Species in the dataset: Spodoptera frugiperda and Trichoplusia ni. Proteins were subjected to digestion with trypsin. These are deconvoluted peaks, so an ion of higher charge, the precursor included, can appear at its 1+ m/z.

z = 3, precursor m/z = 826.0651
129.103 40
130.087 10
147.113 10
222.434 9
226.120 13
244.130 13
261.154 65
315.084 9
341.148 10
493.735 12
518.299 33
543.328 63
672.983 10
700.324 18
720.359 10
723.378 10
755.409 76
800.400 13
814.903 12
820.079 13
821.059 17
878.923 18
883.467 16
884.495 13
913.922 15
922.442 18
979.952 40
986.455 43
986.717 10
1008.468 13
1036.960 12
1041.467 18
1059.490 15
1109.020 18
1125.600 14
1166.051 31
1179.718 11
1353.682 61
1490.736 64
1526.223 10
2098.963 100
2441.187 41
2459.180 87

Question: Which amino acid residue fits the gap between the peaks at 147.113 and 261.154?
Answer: That is a gap of 114.041, so it matches asparagine (N) (residue mass 114.043).

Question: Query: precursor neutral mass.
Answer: (m/z − 1.00728) × 3 = 2475.173 Da.

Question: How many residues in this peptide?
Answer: Peptide length = 22 residues.

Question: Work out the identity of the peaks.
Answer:
mz,ion
147.11,y1
261.15,y2
518.30,y5
720.36,y7
986.46,y9
493.74,y9²⁺
543.33,b5
755.41,b7
883.47,b8
1125.60,b10
1353.68,b12
1490.74,b13
878.92,b15²⁺
922.44,b16²⁺
979.95,b17²⁺
1008.47,b18²⁺
129.10,y1-H2O
130.09,y1-NH3
244.13,y2-NH3
913.92,b16-NH3²⁺
2098.96,b19-H2O
341.15,int PDQ

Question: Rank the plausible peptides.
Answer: RATTLPDQLENNHHESN(+0.98)GTVNK [confident, 99%]

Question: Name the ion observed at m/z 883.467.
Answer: The peak at m/z 883.467 is assigned to b8, which represents the first 8 residues (RATTLPDQ), charge 1+.

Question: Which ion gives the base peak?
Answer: m/z 2098.963 represents b19-H2O, namely the first 19 residues (RATTLPDQLENNHHESNGT), charge 1+ after loss of water.

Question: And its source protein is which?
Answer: Septin-7 isoform X1 (LOC113496464, A0A7E5VT68, Trichoplusia ni), residues 179 to 200.

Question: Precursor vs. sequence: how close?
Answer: Referenced to the computed m/z of 826.0652, the error is -0.1 ppm.